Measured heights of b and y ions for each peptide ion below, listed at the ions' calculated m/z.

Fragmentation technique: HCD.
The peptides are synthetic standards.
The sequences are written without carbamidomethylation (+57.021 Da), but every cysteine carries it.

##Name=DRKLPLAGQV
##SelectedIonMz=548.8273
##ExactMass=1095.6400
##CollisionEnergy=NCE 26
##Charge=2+
peak_mz=118.086 rel=30 ann=y1
peak_mz=246.145 rel=110 ann=y2
peak_mz=272.135 rel=30 ann=b2
peak_mz=303.166 rel=130 ann=y3
peak_mz=362.229 rel=30 ann=b6++
peak_mz=374.203 rel=80 ann=y4
peak_mz=397.748 rel=150 ann=b7++
peak_mz=400.230 rel=60 ann=b3
peak_mz=426.259 rel=80 ann=b8++
peak_mz=490.288 rel=1000 ann=b9++
peak_mz=491.314 rel=360 ann=y9++
peak_mz=513.314 rel=480 ann=b4
peak_mz=584.340 rel=420 ann=y6
peak_mz=610.367 rel=20 ann=b5
peak_mz=697.424 rel=40 ann=y7
peak_mz=723.451 rel=260 ann=b6
peak_mz=794.488 rel=450 ann=b7
peak_mz=825.519 rel=30 ann=y8
peak_mz=851.510 rel=240 ann=b8
peak_mz=979.568 rel=60 ann=b9

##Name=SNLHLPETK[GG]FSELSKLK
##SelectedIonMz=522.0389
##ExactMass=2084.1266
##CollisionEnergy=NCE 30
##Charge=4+
peak_mz=147.113 rel=570 ann=y1
peak_mz=202.082 rel=720 ann=b2
peak_mz=260.197 rel=450 ann=y2
peak_mz=294.708 rel=230 ann=y5++
peak_mz=315.166 rel=70 ann=b3
peak_mz=331.685 rel=70 ann=b6++
peak_mz=388.292 rel=220 ann=y3
peak_mz=402.745 rel=130 ann=y7++
peak_mz=432.250 rel=130 ann=y10+++
peak_mz=452.225 rel=550 ann=b4
peak_mz=475.324 rel=960 ann=y4
peak_mz=507.615 rel=300 ann=y12+++
peak_mz=565.309 rel=760 ann=b5
peak_mz=567.799 rel=120 ann=b9++
peak_mz=588.408 rel=640 ann=y5
peak_mz=590.996 rel=300 ann=y14+++
peak_mz=597.348 rel=380 ann=y9++
peak_mz=628.691 rel=400 ann=y15+++
peak_mz=647.872 rel=470 ann=y10++
peak_mz=666.705 rel=190 ann=y16+++
peak_mz=712.393 rel=180 ann=y11++
peak_mz=760.920 rel=1000 ann=y12++
peak_mz=791.405 rel=210 ann=b7
peak_mz=804.483 rel=770 ann=y7
peak_mz=817.462 rel=590 ann=y13++
peak_mz=892.452 rel=100 ann=b8
peak_mz=951.551 rel=420 ann=y8

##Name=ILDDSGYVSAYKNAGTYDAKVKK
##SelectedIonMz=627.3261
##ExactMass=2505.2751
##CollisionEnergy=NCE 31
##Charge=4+
peak_mz=147.113 rel=150 ann=y1
peak_mz=227.175 rel=510 ann=b2
peak_mz=275.208 rel=120 ann=y2
peak_mz=287.208 rel=60 ann=y5++
peak_mz=342.202 rel=90 ann=b3
peak_mz=374.276 rel=60 ann=y3
peak_mz=426.253 rel=40 ann=y7++
peak_mz=476.777 rel=30 ann=y8++
peak_mz=502.371 rel=30 ann=y4
peak_mz=505.287 rel=40 ann=y9++
peak_mz=540.806 rel=40 ann=y10++
peak_mz=548.630 rel=50 ann=y15+++
peak_mz=573.408 rel=150 ann=y5
peak_mz=581.653 rel=40 ann=y16+++
peak_mz=597.828 rel=70 ann=y11++
peak_mz=636.007 rel=60 ann=y17+++
peak_mz=655.014 rel=130 ann=y18+++
peak_mz=661.875 rel=110 ann=y12++
peak_mz=684.025 rel=140 ann=y19+++
peak_mz=688.435 rel=100 ann=y6
peak_mz=722.367 rel=120 ann=y20+++
peak_mz=743.407 rel=130 ann=y13++
peak_mz=760.710 rel=450 ann=y21+++
peak_mz=778.925 rel=170 ann=y14++
peak_mz=798.404 rel=260 ann=y22+++
peak_mz=822.441 rel=1000 ann=y15++
peak_mz=851.499 rel=130 ann=y7
peak_mz=871.975 rel=680 ann=y16++
peak_mz=952.546 rel=60 ann=y8
peak_mz=953.507 rel=240 ann=y17++
peak_mz=982.018 rel=330 ann=y18++
peak_mz=1009.568 rel=160 ann=y9
peak_mz=1025.534 rel=190 ann=y19++
peak_mz=1080.605 rel=80 ann=y10
peak_mz=1083.047 rel=110 ann=y20++
peak_mz=1140.561 rel=60 ann=y21++
peak_mz=1194.648 rel=120 ann=y11
peak_mz=1322.743 rel=40 ann=y12

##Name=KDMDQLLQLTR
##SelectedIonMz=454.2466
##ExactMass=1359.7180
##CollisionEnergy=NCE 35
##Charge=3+
peak_mz=175.119 rel=220 ann=y1
peak_mz=244.129 rel=50 ann=b2
peak_mz=276.167 rel=150 ann=y2
peak_mz=309.631 rel=20 ann=b5++
peak_mz=375.170 rel=70 ann=b3
peak_mz=389.251 rel=400 ann=y3
peak_mz=490.197 rel=150 ann=b4
peak_mz=517.309 rel=1000 ann=y4
peak_mz=618.255 rel=270 ann=b5
peak_mz=630.393 rel=390 ann=y5
peak_mz=731.339 rel=250 ann=b6
peak_mz=743.477 rel=40 ann=y6
peak_mz=844.423 rel=20 ann=b7

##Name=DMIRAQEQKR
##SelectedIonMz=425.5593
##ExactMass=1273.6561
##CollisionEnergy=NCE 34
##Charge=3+
peak_mz=175.119 rel=140 ann=y1
peak_mz=247.075 rel=50 ann=b2
peak_mz=258.634 rel=10 ann=b4++
peak_mz=303.214 rel=40 ann=y2
peak_mz=380.209 rel=10 ann=y6++
peak_mz=431.272 rel=80 ann=y3
peak_mz=458.260 rel=200 ann=y7++
peak_mz=514.802 rel=1000 ann=y8++
peak_mz=516.260 rel=20 ann=b4
peak_mz=560.315 rel=70 ann=y4
peak_mz=580.322 rel=120 ann=y9++
peak_mz=587.297 rel=10 ann=b5
peak_mz=688.374 rel=10 ann=y5
peak_mz=715.356 rel=20 ann=b6
peak_mz=759.411 rel=30 ann=y6
peak_mz=844.398 rel=10 ann=b7

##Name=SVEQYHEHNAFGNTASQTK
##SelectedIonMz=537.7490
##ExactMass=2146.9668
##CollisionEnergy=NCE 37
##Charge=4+
peak_mz=147.113 rel=150 ann=y1
peak_mz=187.108 rel=420 ann=b2
peak_mz=248.160 rel=480 ann=y2
peak_mz=316.150 rel=50 ann=b3
peak_mz=375.497 rel=20 ann=b9+++
peak_mz=376.219 rel=80 ann=y3
peak_mz=444.209 rel=40 ann=b4
peak_mz=463.251 rel=1000 ann=y4
peak_mz=505.220 rel=190 ann=b13+++
peak_mz=505.720 rel=180 ann=b8++
peak_mz=534.288 rel=440 ann=y5
peak_mz=562.741 rel=330 ann=b9++
peak_mz=598.260 rel=330 ann=b10++
peak_mz=635.336 rel=130 ann=y6
peak_mz=671.794 rel=30 ann=b11++
peak_mz=700.305 rel=90 ann=b12++
peak_mz=744.331 rel=70 ann=b6
peak_mz=749.379 rel=20 ann=y7
peak_mz=757.326 rel=70 ann=b13++
peak_mz=771.358 rel=50 ann=y14++
peak_mz=806.400 rel=60 ann=y8
peak_mz=873.374 rel=40 ann=b7
peak_mz=953.469 rel=30 ann=y9
peak_mz=981.440 rel=20 ann=y17++
peak_mz=1010.433 rel=90 ann=b8
peak_mz=1124.476 rel=30 ann=b9
peak_mz=1195.513 rel=50 ann=b10

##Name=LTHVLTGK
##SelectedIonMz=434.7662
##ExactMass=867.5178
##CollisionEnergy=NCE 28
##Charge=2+
peak_mz=147.113 rel=90 ann=y1
peak_mz=204.134 rel=90 ann=y2
peak_mz=215.139 rel=90 ann=b2
peak_mz=305.182 rel=110 ann=y3
peak_mz=327.700 rel=1000 ann=y6++
peak_mz=352.198 rel=100 ann=b3
peak_mz=378.224 rel=350 ann=y7++
peak_mz=418.266 rel=170 ann=y4
peak_mz=451.266 rel=80 ann=b4
peak_mz=517.334 rel=290 ann=y5
peak_mz=564.350 rel=30 ann=b5
peak_mz=654.393 rel=280 ann=y6
peak_mz=665.398 rel=20 ann=b6
peak_mz=755.441 rel=100 ann=y7